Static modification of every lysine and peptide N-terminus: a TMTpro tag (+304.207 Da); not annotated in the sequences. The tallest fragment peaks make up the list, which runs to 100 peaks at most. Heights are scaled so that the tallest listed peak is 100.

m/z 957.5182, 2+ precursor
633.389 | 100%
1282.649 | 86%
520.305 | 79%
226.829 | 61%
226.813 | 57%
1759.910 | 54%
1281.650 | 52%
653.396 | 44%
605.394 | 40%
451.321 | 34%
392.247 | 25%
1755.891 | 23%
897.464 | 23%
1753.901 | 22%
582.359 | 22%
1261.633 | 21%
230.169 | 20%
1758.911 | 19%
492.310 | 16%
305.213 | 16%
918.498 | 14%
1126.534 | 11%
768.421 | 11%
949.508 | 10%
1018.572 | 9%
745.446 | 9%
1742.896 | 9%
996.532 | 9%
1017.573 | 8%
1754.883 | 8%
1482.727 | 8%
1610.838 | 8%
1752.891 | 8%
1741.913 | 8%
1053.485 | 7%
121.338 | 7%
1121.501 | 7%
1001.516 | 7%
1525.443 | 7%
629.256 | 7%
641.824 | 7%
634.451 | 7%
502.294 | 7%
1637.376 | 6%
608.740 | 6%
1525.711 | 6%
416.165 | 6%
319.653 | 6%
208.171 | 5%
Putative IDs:
#1 SQLPGMVEDAMK - very high
Mods: only the fixed ones
Formula: C70[13C]14H142N16[15N]4O25S2
Precursor mass error: -1.5 ppm
Matched intensity: 51%
Backbone bonds with an ion: 9 of 11
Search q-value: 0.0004
Observed mass: 1913.022 Da
Order not fixed by the main ion series: P4-M6
Assignments:
mz,ion
305.213,tag ion
392.247,b1
451.321,y1
492.310,a2
502.294,b2-18
520.305,b2
582.359,y2
605.394,a3
629.256,internal PGMVED
633.389,b3
653.396,y3
768.421,y4
897.464,y5
918.498,b6
996.532,y6
1017.573,b7
1018.572,b7 13C
1261.633,b9
1281.650,y9

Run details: Proteins were proteolysed with trypsin. Data acquired on Orbitrap Fusion Lumos.